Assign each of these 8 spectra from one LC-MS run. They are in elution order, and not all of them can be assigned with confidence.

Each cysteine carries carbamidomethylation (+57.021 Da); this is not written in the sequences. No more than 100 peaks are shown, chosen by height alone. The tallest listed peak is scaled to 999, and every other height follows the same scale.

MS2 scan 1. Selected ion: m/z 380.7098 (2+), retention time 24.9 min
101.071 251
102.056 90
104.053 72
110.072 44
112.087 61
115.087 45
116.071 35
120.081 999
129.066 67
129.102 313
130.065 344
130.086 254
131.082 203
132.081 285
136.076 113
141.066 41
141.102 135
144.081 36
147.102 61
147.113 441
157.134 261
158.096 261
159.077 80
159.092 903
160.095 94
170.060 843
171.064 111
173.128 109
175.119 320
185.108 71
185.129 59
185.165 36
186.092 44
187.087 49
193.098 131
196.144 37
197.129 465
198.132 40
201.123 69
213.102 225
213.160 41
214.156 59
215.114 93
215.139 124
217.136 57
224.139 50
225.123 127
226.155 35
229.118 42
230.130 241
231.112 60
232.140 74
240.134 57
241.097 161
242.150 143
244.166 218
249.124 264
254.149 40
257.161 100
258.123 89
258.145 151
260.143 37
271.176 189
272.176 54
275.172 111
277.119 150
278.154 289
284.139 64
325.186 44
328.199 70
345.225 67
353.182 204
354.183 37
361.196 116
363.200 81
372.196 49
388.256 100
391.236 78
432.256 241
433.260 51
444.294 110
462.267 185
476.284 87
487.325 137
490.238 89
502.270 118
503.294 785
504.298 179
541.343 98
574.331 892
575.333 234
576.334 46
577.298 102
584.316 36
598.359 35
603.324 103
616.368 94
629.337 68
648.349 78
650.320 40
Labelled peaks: 175.119 y1+ +R; 232.140 y2+ +G; 345.225 y3+ +L; 432.256 y4+ +S; 503.294 y5+ +A; 574.331 y6+ +A; 258.123 b2+ +WA; 215.114 y2-NH3+; 328.199 y3-NH3+; 230.130 a2+; 372.196 precursor-NH3++; 240.134 internal-SLG-H2O; 258.145 internal-SLG; 112.087 imm. R-NH3; 159.092 imm. W; 160.095 imm. W isotope; 433.260 y4+ isotope; 504.298 y5+ isotope; 575.333 y6+ isotope; 576.334 y6+ 2nd isotope
Best candidate: WAASLGR (high, 95%)
Theoretical neutral mass: 759.4028 Da
Organism: Chlamydomonas reinhardtii

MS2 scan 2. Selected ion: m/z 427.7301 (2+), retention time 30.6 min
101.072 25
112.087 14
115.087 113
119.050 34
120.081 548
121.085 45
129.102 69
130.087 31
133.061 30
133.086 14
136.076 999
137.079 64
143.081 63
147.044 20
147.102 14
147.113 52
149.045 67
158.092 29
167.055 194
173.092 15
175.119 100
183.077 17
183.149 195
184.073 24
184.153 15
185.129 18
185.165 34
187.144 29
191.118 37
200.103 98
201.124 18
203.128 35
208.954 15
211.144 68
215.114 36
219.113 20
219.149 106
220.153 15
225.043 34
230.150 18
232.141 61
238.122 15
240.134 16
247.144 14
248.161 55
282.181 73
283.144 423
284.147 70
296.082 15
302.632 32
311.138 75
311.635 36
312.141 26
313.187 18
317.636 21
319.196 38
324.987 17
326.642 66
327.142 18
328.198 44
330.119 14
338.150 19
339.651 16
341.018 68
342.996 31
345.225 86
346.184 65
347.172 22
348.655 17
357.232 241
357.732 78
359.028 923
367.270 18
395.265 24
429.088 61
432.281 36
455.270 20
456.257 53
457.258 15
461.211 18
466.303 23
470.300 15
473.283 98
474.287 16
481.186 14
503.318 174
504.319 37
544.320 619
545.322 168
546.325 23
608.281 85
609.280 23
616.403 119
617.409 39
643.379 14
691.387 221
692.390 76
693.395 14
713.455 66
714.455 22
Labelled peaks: 175.119 y1+ +R; 232.141 y2+ +G; 345.225 y3+ +I; 473.283 y4+ +Q; 544.320 y5+ +A; 691.387 y6+ +F; 311.138 b2+ +YF; 158.092 y1-NH3+; 215.114 y2-NH3+; 328.198 y3-NH3+; 455.270 y4-H2O+; 456.257 y4-NH3+; 283.144 a2+; 191.118 internal-FA-CO; 200.103 internal-AQ; 219.113 internal-FA; 313.187 internal-AQI; 347.172 internal-FAQ; 101.072 imm. Q; 112.087 imm. R-NH3; 120.081 imm. F; 136.076 imm. Y; 121.085 imm. F isotope; 137.079 imm. Y isotope; 284.147 a2+ isotope; 312.141 b2+ isotope; 457.258 y4-NH3+ isotope; 474.287 y4+ isotope; 545.322 y5+ isotope; 546.325 y5+ 2nd isotope; 692.390 y6+ isotope; 693.395 y6+ 2nd isotope
Best candidate: YFAQIGR (high, 95%)
Theoretical neutral mass: 853.4446 Da
Organism: Chlamydomonas reinhardtii
Probable second peptide in the scan: AAPLALATK/2 at m/z 428.27, with 143.081 b2+; 147.113 y1+; 240.134 b3+; 248.161 y2+; 319.196 y3+; 432.281 y4+; 503.318 y5+; 616.403 y6+; 713.455 y7+

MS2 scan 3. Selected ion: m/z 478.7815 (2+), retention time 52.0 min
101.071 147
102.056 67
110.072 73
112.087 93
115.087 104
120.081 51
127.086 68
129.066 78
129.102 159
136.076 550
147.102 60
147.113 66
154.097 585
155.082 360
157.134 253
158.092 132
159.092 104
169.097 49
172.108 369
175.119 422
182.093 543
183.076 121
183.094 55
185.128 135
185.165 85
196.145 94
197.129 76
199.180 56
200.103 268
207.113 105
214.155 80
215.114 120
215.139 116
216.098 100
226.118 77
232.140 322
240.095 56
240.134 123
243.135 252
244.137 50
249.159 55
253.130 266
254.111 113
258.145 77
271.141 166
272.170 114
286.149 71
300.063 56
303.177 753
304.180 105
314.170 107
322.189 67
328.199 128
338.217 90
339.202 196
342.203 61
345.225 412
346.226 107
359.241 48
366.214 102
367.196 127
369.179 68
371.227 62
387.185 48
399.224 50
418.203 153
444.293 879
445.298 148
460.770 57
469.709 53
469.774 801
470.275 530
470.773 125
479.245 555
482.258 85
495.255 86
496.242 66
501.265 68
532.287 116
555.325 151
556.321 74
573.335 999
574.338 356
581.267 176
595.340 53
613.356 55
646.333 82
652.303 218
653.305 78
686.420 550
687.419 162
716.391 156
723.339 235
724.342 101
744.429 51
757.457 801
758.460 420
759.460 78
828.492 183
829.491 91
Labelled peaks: 175.119 y1+ +R; 232.140 y2+ +G; 345.225 y3+ +L; 444.293 y4+ +V; 573.335 y5+ +E; 686.420 y6+ +L; 757.457 y7+ +A; 828.492 y8+ +A; 200.103 b2+ +QA; 271.141 b3+ +A; 158.092 y1-NH3+; 215.114 y2-NH3+; 328.199 y3-NH3+; 555.325 y5-H2O+; 182.093 b2-H2O+; 183.076 b2-NH3+; 253.130 b3-H2O+; 254.111 b3-NH3+; 366.214 b4-H2O+; 367.196 b4-NH3+; 495.255 b5-H2O+; 496.242 b5-NH3+; 101.071 a1+; 172.108 a2+; 469.774 precursor-H2O++; 157.134 internal-AL-CO; 185.128 internal-AL; 215.139 internal-LE-CO; 243.135 internal-LE; 314.170 internal-ALE; 342.203 internal-LEV; 399.224 internal-EVLG; 102.056 imm. E; 112.087 imm. R-NH3; 183.094 b2-H2O+ isotope; 244.137 internal-LE isotope; 346.226 y3+ isotope; 445.298 y4+ isotope; 470.275 precursor-H2O++ isotope; 470.773 precursor-H2O++ 2nd isotope; 574.338 y5+ isotope; 687.419 y6+ isotope; 758.460 y7+ isotope; 759.460 y7+ 2nd isotope; 829.491 y8+ isotope
Best candidate: QAALEVLGR (high, 90%)
Theoretical neutral mass: 955.5451 Da
Probable second peptide in the scan: EKELLVAAYDQR/3 at m/z 478.93, with 258.145 b2+; 303.177 y2+; 387.185 b3+; 418.203 y3+; 581.267 y4+; 613.356 b5+; 652.303 y5+; 723.339 y6+

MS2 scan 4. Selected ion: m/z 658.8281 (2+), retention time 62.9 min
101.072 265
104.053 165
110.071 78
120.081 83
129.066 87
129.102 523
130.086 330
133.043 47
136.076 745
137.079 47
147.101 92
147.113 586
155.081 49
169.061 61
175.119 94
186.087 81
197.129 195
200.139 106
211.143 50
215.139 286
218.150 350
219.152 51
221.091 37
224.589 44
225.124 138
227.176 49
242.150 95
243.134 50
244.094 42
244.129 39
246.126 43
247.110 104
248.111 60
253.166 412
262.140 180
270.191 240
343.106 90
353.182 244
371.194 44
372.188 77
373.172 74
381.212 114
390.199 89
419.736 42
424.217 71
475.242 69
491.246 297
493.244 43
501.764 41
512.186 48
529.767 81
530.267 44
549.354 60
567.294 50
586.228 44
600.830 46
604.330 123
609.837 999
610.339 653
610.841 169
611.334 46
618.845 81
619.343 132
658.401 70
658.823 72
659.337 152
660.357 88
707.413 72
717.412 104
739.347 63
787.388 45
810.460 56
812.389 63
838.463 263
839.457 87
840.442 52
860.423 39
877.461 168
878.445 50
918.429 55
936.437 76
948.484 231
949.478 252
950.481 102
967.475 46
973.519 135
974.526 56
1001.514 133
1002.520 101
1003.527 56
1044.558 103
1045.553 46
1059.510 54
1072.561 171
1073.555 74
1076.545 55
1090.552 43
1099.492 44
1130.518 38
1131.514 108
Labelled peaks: nothing assigned
Best candidate: unassigned

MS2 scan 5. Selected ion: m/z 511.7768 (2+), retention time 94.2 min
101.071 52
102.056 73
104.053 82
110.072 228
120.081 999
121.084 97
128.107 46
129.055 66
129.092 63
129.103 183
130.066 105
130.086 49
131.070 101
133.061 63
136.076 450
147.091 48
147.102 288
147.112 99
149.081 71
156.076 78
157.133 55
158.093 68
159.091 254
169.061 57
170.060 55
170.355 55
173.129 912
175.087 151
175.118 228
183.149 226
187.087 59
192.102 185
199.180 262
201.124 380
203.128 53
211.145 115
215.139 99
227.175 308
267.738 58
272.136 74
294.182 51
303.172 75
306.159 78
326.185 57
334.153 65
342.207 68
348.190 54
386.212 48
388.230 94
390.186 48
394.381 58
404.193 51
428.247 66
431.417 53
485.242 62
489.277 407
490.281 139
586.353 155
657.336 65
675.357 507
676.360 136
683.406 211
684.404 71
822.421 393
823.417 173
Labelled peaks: 175.118 y1+ +R; 388.230 y3+ +VN; 489.277 y4+ +T; 675.357 y5+ +W; 822.421 y6+ +F; 201.124 b2+ +SL; 348.190 b3+ +F; 158.093 y1-NH3+; 272.136 y2-NH3+; 657.336 y5-H2O+; 173.129 a2+; 306.159 internal-FW-CO; 334.153 internal-FW; 120.081 imm. F; 159.091 imm. W; 121.084 imm. F isotope; 490.281 y4+ isotope; 676.360 y5+ isotope; 823.417 y6+ isotope
Best candidate: SLFWTVNR (high, 85%)
Theoretical neutral mass: 1021.5345 Da
Organism: Chlamydomonas reinhardtii

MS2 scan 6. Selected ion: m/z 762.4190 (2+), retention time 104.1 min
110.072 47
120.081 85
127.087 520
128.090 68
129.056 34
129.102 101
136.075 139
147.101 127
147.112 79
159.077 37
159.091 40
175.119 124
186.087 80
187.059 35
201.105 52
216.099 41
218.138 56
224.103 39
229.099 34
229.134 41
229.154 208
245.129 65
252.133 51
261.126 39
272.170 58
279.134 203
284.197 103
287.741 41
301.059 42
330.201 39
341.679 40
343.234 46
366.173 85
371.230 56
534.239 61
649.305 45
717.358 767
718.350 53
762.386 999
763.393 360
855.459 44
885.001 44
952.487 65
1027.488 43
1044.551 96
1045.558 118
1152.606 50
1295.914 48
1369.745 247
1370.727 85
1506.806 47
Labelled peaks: nothing assigned
Best candidate: unidentified

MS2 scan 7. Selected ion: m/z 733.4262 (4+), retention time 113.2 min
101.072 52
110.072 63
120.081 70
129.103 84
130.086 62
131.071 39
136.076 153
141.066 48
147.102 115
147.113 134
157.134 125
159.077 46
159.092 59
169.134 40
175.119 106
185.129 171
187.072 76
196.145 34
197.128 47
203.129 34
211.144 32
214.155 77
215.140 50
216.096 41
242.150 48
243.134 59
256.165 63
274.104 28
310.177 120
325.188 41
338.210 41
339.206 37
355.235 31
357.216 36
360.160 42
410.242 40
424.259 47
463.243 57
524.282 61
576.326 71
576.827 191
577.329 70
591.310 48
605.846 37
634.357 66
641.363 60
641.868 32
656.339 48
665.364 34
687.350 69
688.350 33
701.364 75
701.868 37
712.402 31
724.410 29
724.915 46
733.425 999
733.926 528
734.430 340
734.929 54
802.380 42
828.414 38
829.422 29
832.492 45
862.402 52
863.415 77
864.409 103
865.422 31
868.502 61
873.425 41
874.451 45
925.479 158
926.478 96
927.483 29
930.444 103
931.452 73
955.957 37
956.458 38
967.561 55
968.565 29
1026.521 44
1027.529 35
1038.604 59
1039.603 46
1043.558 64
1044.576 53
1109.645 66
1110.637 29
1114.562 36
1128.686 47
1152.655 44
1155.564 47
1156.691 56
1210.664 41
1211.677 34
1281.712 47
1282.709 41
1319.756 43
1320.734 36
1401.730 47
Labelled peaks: nothing assigned
Best candidate: no reliable match

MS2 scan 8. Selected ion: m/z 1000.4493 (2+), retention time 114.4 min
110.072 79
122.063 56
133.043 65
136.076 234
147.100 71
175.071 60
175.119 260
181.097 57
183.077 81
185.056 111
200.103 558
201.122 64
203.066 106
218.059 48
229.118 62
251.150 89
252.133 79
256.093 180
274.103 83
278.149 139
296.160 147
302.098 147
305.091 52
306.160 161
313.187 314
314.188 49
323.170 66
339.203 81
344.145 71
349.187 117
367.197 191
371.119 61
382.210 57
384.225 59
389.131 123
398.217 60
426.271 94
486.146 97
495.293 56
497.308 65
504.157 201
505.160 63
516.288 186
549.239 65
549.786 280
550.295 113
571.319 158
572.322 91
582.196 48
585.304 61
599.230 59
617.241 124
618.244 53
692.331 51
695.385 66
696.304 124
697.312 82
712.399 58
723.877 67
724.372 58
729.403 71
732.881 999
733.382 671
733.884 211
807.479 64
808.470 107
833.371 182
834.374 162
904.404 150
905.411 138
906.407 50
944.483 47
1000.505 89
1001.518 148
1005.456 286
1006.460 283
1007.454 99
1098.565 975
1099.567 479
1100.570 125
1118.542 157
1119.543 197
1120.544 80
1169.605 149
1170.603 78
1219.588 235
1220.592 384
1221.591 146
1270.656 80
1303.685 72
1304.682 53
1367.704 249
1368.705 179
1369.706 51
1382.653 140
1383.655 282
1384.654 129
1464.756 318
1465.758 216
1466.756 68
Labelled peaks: nothing assigned
Best candidate: unknown

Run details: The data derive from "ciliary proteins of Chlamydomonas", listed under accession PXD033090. The sample was obtained from Chlamydomonas reinhardtii. Experimental condition: strain: 21gr (CC-1690, mt+); genotype: wild type; material: cilia. Proteolytic enzyme: trypsin. Precursors were fragmented using HCD; instrument: Q Exactive HF.